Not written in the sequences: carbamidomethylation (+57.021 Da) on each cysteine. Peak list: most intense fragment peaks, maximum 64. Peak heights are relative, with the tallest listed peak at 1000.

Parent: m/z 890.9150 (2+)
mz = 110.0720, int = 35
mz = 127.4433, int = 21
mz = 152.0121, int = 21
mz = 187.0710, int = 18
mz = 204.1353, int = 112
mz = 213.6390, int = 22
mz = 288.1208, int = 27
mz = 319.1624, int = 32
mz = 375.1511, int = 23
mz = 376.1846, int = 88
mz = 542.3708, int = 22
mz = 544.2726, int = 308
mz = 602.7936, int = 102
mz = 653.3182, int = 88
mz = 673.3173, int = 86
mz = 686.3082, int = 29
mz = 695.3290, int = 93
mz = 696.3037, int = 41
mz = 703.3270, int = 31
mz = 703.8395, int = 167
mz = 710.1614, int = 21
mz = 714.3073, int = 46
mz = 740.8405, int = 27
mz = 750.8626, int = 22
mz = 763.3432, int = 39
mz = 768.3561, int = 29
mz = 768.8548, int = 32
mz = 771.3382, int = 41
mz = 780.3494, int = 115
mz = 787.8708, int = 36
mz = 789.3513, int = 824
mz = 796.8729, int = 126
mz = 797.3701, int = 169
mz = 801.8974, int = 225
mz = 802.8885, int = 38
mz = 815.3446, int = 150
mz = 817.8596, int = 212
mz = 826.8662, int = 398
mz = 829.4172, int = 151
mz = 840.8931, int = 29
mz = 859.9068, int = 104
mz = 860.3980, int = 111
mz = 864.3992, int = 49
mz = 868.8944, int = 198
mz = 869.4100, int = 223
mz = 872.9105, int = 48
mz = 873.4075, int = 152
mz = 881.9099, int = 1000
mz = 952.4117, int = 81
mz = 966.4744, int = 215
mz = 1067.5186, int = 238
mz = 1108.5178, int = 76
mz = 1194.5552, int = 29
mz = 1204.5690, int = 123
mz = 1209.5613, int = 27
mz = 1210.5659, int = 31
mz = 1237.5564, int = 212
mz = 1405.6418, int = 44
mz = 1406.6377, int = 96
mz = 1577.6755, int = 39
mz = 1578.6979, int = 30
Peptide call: TSGETTHTHREPAGDGK
Confidence: 99%
PTMs: none
Precursor mass error: +1.0 ppm
Explained intensity: 73%
Protein match: Proliferation marker protein Ki-67 (MKI67, P46013)
Organism: Homo sapiens
Order taken from the database: T1-S2, P12-A13
Peak identities:
y2: 204.1353
y3: 319.1624
y4: 376.1846
y6: 544.2726
y7: 673.3173
y8: 829.4172
y9: 966.4744
y10: 1067.5186
y11: 1204.5690
y11(2+): 602.7936
y12(2+): 653.3182
y13(2+): 703.8395
y14(2+): 768.3561
y15(2+): 796.8729
b4: 375.1511
b7: 714.3073
b8: 815.3446
b9: 952.4117
b10: 1108.5178
b11: 1237.5564
b13: 1405.6418
b13(2+): 703.3270
b15: 1577.6755
b15(2+): 789.3513
b16(2+): 817.8596
y13-NH3(2+): 695.3290
y15-H2O(2+): 787.8708
b7-H2O: 696.3037
b15-H2O(2+): 780.3494
a7: 686.3082
a11: 1209.5613
precursor-H2O(2+): 881.9099
internal GE: 187.0710
internal GET: 288.1208
Imm-H: 110.0720
y14(2+) 13C: 768.8548
y15(2+) 13C: 797.3701
a11 13C: 1210.5659

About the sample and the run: Sample origin: Homo sapiens. The sample: strain: HCC1937; material: cells; extract: HLA class I bound peptides (immunoprecipitation); method: Q Exactive. MS/MS fragmentation: HCD.